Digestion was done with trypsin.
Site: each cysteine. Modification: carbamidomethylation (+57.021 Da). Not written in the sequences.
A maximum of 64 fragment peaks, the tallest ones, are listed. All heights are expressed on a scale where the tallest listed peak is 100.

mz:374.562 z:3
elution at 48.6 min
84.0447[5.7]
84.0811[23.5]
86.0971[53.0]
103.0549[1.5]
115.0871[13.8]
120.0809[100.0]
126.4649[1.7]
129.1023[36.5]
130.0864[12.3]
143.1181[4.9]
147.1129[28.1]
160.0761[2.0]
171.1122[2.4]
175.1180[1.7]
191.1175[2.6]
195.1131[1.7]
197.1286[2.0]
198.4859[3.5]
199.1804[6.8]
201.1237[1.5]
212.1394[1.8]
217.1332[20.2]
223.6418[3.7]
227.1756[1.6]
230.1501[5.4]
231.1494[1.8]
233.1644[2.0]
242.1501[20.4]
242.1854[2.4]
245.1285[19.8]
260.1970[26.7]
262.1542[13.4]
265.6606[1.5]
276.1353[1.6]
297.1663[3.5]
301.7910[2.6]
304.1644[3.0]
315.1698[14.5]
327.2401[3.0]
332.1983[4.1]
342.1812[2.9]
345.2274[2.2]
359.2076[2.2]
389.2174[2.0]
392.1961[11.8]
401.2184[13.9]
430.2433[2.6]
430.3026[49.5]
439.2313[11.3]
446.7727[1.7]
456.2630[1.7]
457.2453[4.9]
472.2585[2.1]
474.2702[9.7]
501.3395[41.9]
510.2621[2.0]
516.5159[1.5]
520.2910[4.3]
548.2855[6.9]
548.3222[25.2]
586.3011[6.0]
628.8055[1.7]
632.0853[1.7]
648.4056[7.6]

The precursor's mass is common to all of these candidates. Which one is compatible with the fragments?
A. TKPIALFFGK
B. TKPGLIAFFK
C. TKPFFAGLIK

The answer is TKPFFAGLIK, option C.

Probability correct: 99%
Assignments: {"147.1129": "y(1)", "260.1970": "y(2)", "430.3026": "y(4)", "501.3395": "y(5)", "648.4056": "y(6)", "446.7727": "y(8)++", "230.1501": "b(2)", "474.2702": "b(4)", "129.1023": "y(1)-H2O", "130.0864": "y(1)-NH3", "242.1854": "y(2)-H2O", "212.1394": "b(2)-H2O", "456.2630": "b(4)-H2O", "457.2453": "b(4)-NH3", "143.1181": "int(GL-CO)", "171.1122": "int(GL)", "199.1804": "int(LI-CO)", "217.1332": "int(PF-CO)", "227.1756": "int(LI)", "242.1501": "int(AGL)", "245.1285": "int(PF)", "276.1353": "int(FAG)", "389.2174": "int(FAGL)", "392.1961": "int(PFF)", "520.2910": "int(KPFF)", "84.0811": "immonium K-NH3", "86.0971": "immonium L/I", "120.0809": "immonium F"}